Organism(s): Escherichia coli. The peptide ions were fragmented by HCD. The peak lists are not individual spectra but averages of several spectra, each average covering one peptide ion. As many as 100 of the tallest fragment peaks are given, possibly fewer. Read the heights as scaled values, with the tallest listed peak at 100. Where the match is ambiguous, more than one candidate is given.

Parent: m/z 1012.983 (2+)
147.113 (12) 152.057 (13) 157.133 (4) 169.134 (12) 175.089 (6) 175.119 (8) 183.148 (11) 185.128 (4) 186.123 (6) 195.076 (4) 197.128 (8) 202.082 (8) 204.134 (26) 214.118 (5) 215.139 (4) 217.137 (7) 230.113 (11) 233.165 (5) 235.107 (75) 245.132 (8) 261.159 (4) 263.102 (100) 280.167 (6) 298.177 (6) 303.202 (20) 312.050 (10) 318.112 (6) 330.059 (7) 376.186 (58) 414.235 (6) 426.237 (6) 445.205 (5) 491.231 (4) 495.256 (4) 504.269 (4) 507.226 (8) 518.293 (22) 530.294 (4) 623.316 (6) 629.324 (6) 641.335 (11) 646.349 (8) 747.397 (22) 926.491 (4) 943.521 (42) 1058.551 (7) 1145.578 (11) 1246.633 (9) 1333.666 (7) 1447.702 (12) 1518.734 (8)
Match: DFLMANSTSDPVTQSQVGK - 99%
Calculated mass: 2023.9521 Da; Bonds covered: 15 of 18; Residues the ladder does not order: D1-F2, P11-V12, S15-Q16
Identified fragments:
- 147.113: y1
- 204.134: y2
- 303.202: y3
- 518.293: y5
- 646.349: y6
- 747.397: y7
- 943.521: y9
- 1058.551: y10
- 1145.578: y11
- 1246.633: y12
- 1333.666: y13
- 1447.702: y14
- 1518.734: y15
- 263.102: b2
- 376.186: b3
- 507.226: b4
- 186.123: y2-18
- 414.235: y4-17
- 629.324: y6-17
- 926.491: y9-17
- 235.107: a2
- 169.134: internal PV-28
- 197.128: internal PV
- 202.082: internal NS
- 217.137: internal LM-28
- 230.113: internal TQ
- 233.165: internal FL-28
- 245.132: internal LM
- 261.159: internal FL
- 280.167: internal PVT-18
- 298.177: internal PVT
- 426.237: internal PVTQ
- 445.205: internal TQSQ